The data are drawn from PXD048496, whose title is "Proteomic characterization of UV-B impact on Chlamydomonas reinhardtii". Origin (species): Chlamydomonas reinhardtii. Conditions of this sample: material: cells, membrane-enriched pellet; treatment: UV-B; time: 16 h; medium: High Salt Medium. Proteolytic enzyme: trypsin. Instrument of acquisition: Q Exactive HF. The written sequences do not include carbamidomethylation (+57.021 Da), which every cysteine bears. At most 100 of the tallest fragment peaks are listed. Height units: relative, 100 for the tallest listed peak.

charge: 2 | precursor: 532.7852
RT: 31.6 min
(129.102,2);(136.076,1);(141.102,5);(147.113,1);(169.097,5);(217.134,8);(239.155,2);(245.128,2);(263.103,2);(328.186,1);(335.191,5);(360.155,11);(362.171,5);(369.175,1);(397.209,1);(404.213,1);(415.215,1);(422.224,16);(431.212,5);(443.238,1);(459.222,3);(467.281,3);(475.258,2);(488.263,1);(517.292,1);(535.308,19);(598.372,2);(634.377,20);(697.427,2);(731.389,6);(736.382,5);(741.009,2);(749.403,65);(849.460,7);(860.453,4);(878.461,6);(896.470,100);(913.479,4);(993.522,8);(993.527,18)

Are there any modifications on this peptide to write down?
Negative.

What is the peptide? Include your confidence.
APFDVLSTSK - 0.99

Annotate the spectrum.
y1-H2O at 129.102; a2 at 141.102; y1 at 147.113; b2 at 169.097; PF-CO internal at 217.134; PF internal at 245.128; FD internal at 263.103; DVL internal at 328.186; y3 at 335.191; PFD internal at 360.155; FDV internal at 362.171; y4-H2O at 404.213; DVLS internal at 415.215; y4 at 422.224; PFDV internal at 459.222; FDVL internal at 475.258; y9-H2O^2 at 488.263; y5-H2O at 517.292; y5 at 535.308; y6 at 634.377; y7-H2O at 731.389; y7 at 749.403; y8-H2O at 878.461; y8 at 896.470; y9 at 993.527

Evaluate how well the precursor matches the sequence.
Theoretical m/z 532.7848; mass error +0.8 ppm.